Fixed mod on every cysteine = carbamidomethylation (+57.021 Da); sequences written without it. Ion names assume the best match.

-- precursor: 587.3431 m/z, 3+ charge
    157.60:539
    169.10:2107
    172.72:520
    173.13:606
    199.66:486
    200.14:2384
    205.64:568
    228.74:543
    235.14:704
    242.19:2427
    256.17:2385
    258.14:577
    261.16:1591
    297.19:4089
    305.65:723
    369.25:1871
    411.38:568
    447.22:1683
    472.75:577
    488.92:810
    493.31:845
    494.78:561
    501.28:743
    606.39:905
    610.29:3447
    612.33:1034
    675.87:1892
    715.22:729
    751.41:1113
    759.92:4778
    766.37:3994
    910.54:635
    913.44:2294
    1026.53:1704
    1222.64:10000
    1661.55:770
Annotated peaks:
- y2, 261.16
- y4, 447.22
- y5, 610.29
- y5^2, 305.65
- y7, 766.37
- y8, 913.44
- y9, 1026.53
- y11, 1222.64
- y12^2, 675.87
- y14^2, 759.92
- b2, 242.19
- y14-NH3^2, 751.41
- PA internal, 169.10
- AK internal, 200.14
- KPA internal, 297.19
- PAKPV internal, 493.31
- PAKPVL internal, 606.39
Peptide: IKPAKPVLFGVYGENK
Reliability: secure
Modified residues: none
Calculated monoisotopic mass: 1759.0032 Da
Share of listed intensity explained: 75%
Source protein: Molybdopterin molybdenumtransferase (moeA1, O66448)
Position in protein: 276-291
Taxon: Aquifex aeolicus
Precursor neutral mass: 1759.007 Da
Order not fixed by the main ion series: I1-K2, P3-A4, P6-V7, G10-V11, G13-E14, N15-K16

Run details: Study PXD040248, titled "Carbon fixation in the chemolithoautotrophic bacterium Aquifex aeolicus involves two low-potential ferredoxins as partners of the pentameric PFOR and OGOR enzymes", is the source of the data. The sample comes from Aquifex aeolicus. Proteolysis was carried out with trypsin. Precursors were fragmented using HCD; instrument: Q Exactive.